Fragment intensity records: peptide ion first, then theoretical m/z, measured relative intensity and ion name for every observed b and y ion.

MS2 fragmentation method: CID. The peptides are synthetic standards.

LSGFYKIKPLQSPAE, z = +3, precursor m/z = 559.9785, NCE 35
m/z 201.123 (3) b2
m/z 219.098 (1) y2
m/z 258.145 (1) b3
m/z 316.150 (5) y3
m/z 348.689 (1) b6 2+
m/z 403.182 (4) y4
m/z 405.213 (1) b4
m/z 405.231 (1) b7 2+
m/z 435.240 (1) y8 2+
m/z 469.279 (4) b8 2+
m/z 517.805 (3) b9 2+
m/z 531.241 (2) y5
m/z 568.277 (1) b5
m/z 574.347 (1) b10 2+
m/z 637.361 (4) y11 2+
m/z 638.377 (10) b11 2+
m/z 644.325 (1) y6
m/z 681.893 (11) b12 2+
m/z 696.372 (1) b6
m/z 710.895 (2) y12 2+
m/z 730.419 (11) b13 2+
m/z 739.406 (52) y13 2+
m/z 741.378 (4) y7
m/z 765.938 (100) b14 2+
m/z 782.922 (22) y14 2+
m/z 809.456 (1) b7
m/z 869.473 (1) y8
m/z 937.551 (1) b8
m/z 982.557 (1) y9
m/z 1034.603 (1) b9
m/z 1273.715 (1) y11
m/z 1275.746 (1) b11

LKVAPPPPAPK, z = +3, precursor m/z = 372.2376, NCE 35
m/z 147.113 (2) y1
m/z 158.105 (1) y3 2+
m/z 171.131 (1) b3 2+
m/z 206.631 (1) y4 2+
m/z 206.650 (1) b4 2+
m/z 242.186 (1) b2
m/z 244.166 (1) y2
m/z 255.158 (19) y5 2+
m/z 255.176 (19) b5 2+
m/z 303.684 (100) y6 2+
m/z 303.702 (100) b6 2+
m/z 315.203 (1) y3
m/z 341.255 (1) b3
m/z 352.211 (56) y7 2+
m/z 352.229 (56) b7 2+
m/z 387.729 (1) y8 2+
m/z 400.755 (1) b8 2+
m/z 412.255 (48) y4
m/z 412.292 (48) b4
m/z 436.274 (2) b9 2+
m/z 437.263 (2) y9 2+
m/z 501.311 (1) y10 2+
m/z 509.308 (61) y5
m/z 509.345 (61) b5
m/z 606.361 (13) y6
m/z 606.397 (13) b6
m/z 703.414 (1) y7
m/z 703.450 (1) b7
m/z 871.540 (1) b9

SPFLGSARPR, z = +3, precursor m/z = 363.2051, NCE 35
m/z 175.119 (1) y1
m/z 185.092 (8) b2
m/z 250.159 (1) y4 2+
m/z 272.172 (1) y2
m/z 293.675 (1) y5 2+
m/z 322.185 (23) y6 2+
m/z 332.160 (3) b3
m/z 378.727 (22) y7 2+
m/z 408.722 (1) b8 2+
m/z 428.273 (1) y3
m/z 445.245 (2) b4
m/z 452.262 (100) y8 2+
m/z 457.248 (1) b9 2+
m/z 500.788 (11) y9 2+
m/z 502.266 (1) b5
m/z 586.342 (1) y5
m/z 589.298 (1) b6
m/z 643.363 (1) y6